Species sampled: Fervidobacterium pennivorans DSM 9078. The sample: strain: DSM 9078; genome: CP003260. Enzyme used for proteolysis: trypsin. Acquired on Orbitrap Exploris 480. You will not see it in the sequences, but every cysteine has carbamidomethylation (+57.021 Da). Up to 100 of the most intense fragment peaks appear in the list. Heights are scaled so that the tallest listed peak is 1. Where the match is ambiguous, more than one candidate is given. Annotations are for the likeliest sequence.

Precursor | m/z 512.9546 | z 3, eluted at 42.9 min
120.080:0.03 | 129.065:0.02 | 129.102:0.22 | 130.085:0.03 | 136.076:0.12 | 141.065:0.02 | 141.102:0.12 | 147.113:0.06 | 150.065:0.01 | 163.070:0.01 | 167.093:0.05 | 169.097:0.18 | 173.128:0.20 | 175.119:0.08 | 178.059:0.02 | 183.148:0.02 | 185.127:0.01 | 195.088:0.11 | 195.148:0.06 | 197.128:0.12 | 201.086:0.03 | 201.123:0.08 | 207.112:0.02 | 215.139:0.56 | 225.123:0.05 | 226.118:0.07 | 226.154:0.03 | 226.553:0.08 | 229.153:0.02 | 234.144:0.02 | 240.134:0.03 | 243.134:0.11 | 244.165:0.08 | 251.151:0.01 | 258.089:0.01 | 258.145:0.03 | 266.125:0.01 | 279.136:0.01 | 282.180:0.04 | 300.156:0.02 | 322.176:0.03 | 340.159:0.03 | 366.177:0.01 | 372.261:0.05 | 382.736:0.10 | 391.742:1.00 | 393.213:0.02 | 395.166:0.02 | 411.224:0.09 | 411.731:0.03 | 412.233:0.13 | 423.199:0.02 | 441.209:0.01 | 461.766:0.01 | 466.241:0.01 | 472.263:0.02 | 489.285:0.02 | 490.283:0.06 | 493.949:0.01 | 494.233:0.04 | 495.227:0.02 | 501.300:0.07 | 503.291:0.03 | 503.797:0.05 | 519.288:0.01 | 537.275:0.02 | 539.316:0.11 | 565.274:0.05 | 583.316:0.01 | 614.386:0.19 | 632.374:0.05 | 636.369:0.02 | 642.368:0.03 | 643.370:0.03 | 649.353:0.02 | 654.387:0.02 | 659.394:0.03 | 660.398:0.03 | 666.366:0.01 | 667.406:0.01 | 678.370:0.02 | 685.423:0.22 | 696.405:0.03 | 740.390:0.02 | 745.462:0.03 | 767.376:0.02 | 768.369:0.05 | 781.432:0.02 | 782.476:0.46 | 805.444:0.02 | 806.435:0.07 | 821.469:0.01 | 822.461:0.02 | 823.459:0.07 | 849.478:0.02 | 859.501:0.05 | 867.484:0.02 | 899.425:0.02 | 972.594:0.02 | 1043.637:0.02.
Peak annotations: y1-H2O = 129.102, y1-NH3 = 130.085, y1 = 147.113, a2 = 167.093, b2 = 195.088, y2 = 234.144, b3 = 266.125, b4 = 395.166, a5 = 466.241, y13^3+ = 493.949, b5 = 494.233, y4 = 519.288, a6 = 537.275, b6 = 565.274, y5 = 632.374, y11^2+ = 636.369, b7 = 678.370, y6 = 745.462, y7 = 859.501, y8 = 972.594, y9 = 1043.637
Top hit: GHAEVALNILRESK
Match probability: 90%
Molecular formula: C66H113N21O21 | Calculated monoisotopic mass: 1535.8420 Da | Precursor error: -0.0 ppm | Protein match: Theronine dehydrogenase-like Zn-dependent dehydrogenase (Ferpe_0540, H9UAY5) | Organism: Fervidobacterium pennivorans | Observed mass: 1535.842 Da